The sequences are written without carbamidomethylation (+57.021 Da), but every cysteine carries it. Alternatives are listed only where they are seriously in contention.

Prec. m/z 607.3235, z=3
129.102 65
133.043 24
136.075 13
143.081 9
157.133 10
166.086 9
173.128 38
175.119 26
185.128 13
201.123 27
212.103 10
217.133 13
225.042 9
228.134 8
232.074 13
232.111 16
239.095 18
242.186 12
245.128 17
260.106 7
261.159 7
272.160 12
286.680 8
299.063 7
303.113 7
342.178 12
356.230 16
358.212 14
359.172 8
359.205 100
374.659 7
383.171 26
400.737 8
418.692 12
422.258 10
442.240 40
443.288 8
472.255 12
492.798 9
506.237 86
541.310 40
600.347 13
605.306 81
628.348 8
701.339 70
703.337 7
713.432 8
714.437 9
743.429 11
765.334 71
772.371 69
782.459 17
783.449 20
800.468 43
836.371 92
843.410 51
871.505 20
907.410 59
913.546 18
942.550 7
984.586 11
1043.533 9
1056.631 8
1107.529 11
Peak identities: 133.043 = imm. C(cam) | 143.081 = internal AA | 157.133 = internal LA-28 | 173.128 = internal LS-28 | 175.119 = y1 | 185.128 = internal LA | 201.123 = internal LS | 212.103 = internal NP | 232.074 = internal AC | 232.111 = internal CV-28 | 242.186 = b2 | 245.128 = y2-17 | 260.106 = internal CV | 261.159 = internal FL | 272.160 = internal SLA | 303.113 = internal AAC | 342.178 = y3-17 | 356.230 = b3 | 358.212 = internal PFL | 359.172 = internal NPF | 359.205 = y3 | 374.659 = y6-17^2 | 383.171 = y6^2 | 400.737 = b7^2 | 418.692 = y7^2 | 442.240 = y4-64 | 472.255 = internal NPFL | 492.798 = b9^2 | 506.237 = y4 | 541.310 = y5-64 | 600.347 = b5 | 605.306 = y5 | 701.339 = y6-64 | 713.432 = b6 | 765.334 = y6 | 772.371 = y7-64 | 782.459 = b7-18 | 783.449 = b7-17 | 800.468 = b7 | 836.371 = y7 | 843.410 = y8-64 | 907.410 = y8 | 913.546 = b8 | 984.586 = b9 | 1043.533 = y10-64 | 1107.529 = y10
Possible identities:
1) IKNPFLSLAACVM[+15.9949]PSR, near certain, 99%
Modifications: oxidation on M13 | Chemical formula: C80H134N22O22S2 | Mass error: +0.1 ppm | Explained intensity: 84% | Bond coverage: 12 of 15 | Organism: Homo sapiens | Neutral mass: 1818.949 Da

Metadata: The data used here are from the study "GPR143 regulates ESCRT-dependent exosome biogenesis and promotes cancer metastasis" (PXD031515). The analysed material came from Homo sapiens. The spectra were recorded on Q Exactive.